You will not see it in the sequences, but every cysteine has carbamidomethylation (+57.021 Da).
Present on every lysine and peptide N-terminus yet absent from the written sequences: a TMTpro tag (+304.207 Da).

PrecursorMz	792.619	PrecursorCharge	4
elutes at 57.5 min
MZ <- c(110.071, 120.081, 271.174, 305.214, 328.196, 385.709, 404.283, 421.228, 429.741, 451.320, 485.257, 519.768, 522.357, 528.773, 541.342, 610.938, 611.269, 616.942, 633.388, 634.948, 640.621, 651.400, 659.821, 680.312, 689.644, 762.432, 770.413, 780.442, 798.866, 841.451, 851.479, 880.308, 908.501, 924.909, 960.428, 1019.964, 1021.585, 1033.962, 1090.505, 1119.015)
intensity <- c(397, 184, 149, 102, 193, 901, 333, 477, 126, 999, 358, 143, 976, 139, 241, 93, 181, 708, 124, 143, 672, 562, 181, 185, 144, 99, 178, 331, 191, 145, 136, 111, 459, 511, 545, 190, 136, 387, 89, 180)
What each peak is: y1 +K at 451.320; y2 +A at 522.357; y3 +E at 651.400; y4 +E at 780.442; y5 +A at 851.479; y6 +G at 908.501; y7 +L at 1021.585; b1 +V at 404.283; b2 +H at 541.342; b2++ at 271.174; b3++ +N at 328.196; b4 +D at 770.413; b4++ at 385.709; b5 +A at 841.451; b5++ at 421.228; b6++ +Q at 485.257; b7++ +S at 528.773; b9++ +FD at 659.821; y3-H2O at 633.388; y4-H2O at 762.432; b7-H2O++ at 519.768; immonium H at 110.071; immonium F at 120.081; intact tag at 305.214
Candidate sequences:
1. VHNDAQSFDY(+79.97)DHDAFLGAEEAK [0.80]
2. VHNDAQS(+79.97)FDYDHDAFLGAEEAK [0.20]
The doubt is over which residue is modified.
Organism: Homo sapiens

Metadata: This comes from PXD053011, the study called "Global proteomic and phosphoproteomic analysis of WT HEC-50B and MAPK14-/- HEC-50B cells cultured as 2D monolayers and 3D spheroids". Sampled organism(s): Homo sapiens. Sample details: strain: HEC-50B; material: cells; time: 12 days culture; extract: phosphopeptides (Fe-NTA enrichment); mixed conditions: wild type and MAPK14 knockout, 2D monolayer and 3D spheroid; fraction: 2. Protease used: trypsin. How were the spectra acquired? On Orbitrap Exploris 480, using HCD.